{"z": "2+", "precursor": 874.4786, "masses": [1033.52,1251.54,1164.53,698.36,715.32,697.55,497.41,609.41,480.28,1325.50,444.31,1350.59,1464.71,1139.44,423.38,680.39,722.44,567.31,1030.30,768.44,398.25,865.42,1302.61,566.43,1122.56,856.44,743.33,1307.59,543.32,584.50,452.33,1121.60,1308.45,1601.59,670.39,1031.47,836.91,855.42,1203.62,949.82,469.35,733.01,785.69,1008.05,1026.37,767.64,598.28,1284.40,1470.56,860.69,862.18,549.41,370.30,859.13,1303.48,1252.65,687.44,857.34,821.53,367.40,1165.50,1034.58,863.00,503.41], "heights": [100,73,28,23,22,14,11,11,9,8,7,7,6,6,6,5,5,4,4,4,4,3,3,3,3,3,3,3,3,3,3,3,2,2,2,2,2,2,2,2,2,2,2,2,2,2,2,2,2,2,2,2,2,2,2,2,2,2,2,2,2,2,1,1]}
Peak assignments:
423.38 → y3
609.41 → y4
722.44 → y5
821.53 → y6
1033.52 → y8
1164.53 → y9
1251.54 → y10
1350.59 → y11
1464.71 → y12
733.01 → y12++
768.44 → y13++
398.25 → b4
497.41 → b5
584.50 → b6
715.32 → b7
1139.44 → b11
1325.50 → b12
480.28 → b5-NH3
566.43 → b6-H2O
567.31 → b6-NH3
697.55 → b7-H2O
698.36 → b7-NH3
1121.60 → b11-H2O
1122.56 → b11-NH3
1307.59 → b12-H2O
469.35 → a5
865.42 → precursor-H2O++
1034.58 → y8 isotope
1165.50 → y9 isotope
1252.65 → y10 isotope
1308.45 → b12-H2O isotope
First choice: VLANVSMPDVLWYLK 99%
Molecular formula: C83H130N18O21S; Theoretical neutral mass: 1746.9379 Da; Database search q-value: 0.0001; Measured neutral mass: 1746.943 Da; Order not shown by the fragments: V1-L2, P8-D9, Y13-K15

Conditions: The study covers Bathymodiolus thermophilus and Bathymodiolus azoricus. Conditions of this sample: material: gill tissue. enzyme=trypsin. Fragment m/z values are accurate only to about 0.5.